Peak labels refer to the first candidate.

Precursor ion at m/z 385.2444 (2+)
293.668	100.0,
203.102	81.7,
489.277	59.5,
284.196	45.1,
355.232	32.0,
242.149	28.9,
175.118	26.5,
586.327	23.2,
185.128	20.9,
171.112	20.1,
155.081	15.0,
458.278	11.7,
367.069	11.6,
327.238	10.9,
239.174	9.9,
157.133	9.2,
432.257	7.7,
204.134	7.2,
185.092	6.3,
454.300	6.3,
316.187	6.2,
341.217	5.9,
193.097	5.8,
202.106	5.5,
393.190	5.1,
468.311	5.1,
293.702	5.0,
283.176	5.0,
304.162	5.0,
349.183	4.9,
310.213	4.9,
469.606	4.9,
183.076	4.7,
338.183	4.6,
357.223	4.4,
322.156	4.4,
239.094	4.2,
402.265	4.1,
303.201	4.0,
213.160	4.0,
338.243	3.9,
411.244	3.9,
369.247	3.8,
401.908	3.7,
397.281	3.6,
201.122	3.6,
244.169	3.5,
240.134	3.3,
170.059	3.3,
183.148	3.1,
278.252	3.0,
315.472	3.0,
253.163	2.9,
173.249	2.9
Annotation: 171.112 = b2; 185.092 = y2-18; 203.102 = y2; 242.149 = b3; 284.196 = int VAL; 310.213 = int VLP; 316.187 = y3; 327.238 = a4; 355.232 = b4; 397.281 = int ALVL; 454.300 = b5
Suggested sequence: AVALVLPS
Conf.: highly likely
PTMs: none
Elemental formula: C36H64N8O10
Calculated mass: 768.4745 Da
Precursor mass error: -0.4 ppm
Bonds covered: 5 of 7

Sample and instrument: Biological source: Nicotiana benthamiana. Conditions of this sample: material: leaf; treatment: vehicle (DMSO). Digestion: trypsin. Run on Q Exactive, fragmented with HCD.